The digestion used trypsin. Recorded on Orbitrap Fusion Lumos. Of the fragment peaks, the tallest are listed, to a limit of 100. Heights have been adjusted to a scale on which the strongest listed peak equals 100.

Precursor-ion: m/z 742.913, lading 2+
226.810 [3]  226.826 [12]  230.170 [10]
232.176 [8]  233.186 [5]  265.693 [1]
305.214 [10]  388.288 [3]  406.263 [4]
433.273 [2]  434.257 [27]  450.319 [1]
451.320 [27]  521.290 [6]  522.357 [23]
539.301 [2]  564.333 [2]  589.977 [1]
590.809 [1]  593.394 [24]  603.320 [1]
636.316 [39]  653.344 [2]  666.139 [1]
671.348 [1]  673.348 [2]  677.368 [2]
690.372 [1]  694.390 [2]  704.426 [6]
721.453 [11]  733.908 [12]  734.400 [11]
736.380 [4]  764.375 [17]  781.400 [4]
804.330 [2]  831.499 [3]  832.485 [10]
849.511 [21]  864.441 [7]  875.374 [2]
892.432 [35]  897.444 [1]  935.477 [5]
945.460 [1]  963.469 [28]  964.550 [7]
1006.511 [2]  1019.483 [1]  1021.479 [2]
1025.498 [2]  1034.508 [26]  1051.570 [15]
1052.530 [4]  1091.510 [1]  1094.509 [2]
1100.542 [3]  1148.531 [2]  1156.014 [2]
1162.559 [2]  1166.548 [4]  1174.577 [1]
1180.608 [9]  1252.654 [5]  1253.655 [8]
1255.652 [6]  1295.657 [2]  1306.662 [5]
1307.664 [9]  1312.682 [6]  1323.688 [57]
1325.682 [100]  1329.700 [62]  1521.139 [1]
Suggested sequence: [TMTpro]-ESDQQAAK[TMTpro] (firm, 99%)
Modifications: a TMTpro tag on the N-terminus and a TMTpro tag on K8
Chemical formula: C50[13C]14H107N13[15N]4O22
Measured neutral mass: 1483.811 Da
Residues the ladder does not order: none
Peaks accounted for: 305.21 = cleaved tag | 406.26 = a1 | 434.26 = b1 | 451.32 = y1 | 521.29 = b2 | 522.36 = y2 | 593.39 = y3 | 636.32 = b3 | 704.43 = y4-NH3 | 721.45 = y4 | 733.91 = precursor-H2O++ | 734.40 = precursor-NH3++ | 736.38 = a4 | 764.38 = b4 | 832.49 = y5-NH3 | 849.51 = y5 | 864.44 = a5 | 892.43 = b5 | 935.48 = a6 | 945.46 = b6-H2O | 963.47 = b6 | 1006.51 = a7 | 1034.51 = b7 | 1051.57 = y7